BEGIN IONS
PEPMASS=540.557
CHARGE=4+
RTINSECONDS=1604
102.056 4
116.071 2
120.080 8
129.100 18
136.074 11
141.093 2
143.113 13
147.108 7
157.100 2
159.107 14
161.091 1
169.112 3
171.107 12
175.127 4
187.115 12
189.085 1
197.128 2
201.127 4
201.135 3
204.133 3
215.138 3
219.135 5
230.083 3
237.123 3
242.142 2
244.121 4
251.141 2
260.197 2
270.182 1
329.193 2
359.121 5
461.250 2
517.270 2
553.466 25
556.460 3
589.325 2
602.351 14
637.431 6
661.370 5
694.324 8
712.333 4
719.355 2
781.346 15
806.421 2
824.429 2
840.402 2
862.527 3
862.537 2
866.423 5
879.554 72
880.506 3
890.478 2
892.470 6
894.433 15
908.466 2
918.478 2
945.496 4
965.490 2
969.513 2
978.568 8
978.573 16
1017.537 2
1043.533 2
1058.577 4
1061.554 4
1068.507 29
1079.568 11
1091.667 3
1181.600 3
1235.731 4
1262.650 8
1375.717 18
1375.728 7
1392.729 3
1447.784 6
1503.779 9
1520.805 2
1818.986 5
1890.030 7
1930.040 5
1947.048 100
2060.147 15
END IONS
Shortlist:
#1 VIGATNRPDQIDPAILRPGR	leaning, 80%
#2 something else	doubtful, 20%
Observed mass: 2158.199 Da
Peaks accounted for:
270.182: b3
329.193: y3
862.527: y8-17
879.554: y8
1235.731: y11
1262.650: b12-18
1447.784: y13
1818.986: y16
1890.030: y17
1930.040: y18-17
1947.048: y18
2060.147: y19

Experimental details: Cleaved with trypsin.